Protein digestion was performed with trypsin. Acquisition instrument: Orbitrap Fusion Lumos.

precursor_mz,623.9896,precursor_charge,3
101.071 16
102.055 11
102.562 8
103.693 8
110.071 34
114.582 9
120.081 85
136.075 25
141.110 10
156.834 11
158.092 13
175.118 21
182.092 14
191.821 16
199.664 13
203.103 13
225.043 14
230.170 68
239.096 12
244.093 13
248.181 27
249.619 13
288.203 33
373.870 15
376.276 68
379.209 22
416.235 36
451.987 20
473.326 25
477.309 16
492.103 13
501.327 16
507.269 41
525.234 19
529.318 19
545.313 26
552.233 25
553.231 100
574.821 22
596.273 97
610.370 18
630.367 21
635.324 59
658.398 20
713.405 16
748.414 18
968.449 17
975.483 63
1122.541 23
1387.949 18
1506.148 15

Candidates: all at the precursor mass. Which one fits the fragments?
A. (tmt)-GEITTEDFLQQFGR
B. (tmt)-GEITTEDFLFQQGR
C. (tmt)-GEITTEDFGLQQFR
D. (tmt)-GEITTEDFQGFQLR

A ((tmt)-GEITTEDFLQQFGR).

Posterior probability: 99%
Peak identities:
mz,ion
101.07,imm(Q)
102.06,imm(E)
120.08,imm(F)
158.09,y1-NH3
175.12,y1
230.17,whole tag
379.21,y3
416.24,b2
501.33,a3
507.27,y4
529.32,b3
630.37,b4
635.32,y5
713.41,b5-H2O
748.41,y6
975.48,b7
1122.54,b8